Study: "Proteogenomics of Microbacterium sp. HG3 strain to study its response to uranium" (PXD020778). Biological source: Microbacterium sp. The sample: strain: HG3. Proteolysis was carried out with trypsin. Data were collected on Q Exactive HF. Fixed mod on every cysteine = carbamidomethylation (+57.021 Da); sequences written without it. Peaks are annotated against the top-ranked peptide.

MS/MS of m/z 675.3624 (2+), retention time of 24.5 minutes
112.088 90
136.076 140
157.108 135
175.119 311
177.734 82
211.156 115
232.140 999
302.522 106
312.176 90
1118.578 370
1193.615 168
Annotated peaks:
| m/z | ion |
|---|---|
| 175.119 | y1 |
| 232.140 | y2 |
| 1193.615 | y10 |
| 1118.578 | b9 |
| 157.108 | y1-H2O |
| 112.088 | R-NH3 immonium |
| 136.076 | Y immonium |
ID: RVVEQYITEGR
Confidence: good
Modified residues: none
Chemical formula: C58H96N18O19
Theoretical neutral mass: 1348.7099 Da
Mass error: +0.2 ppm
Matched intensity: 85%
Bonds covered: 3 of 10
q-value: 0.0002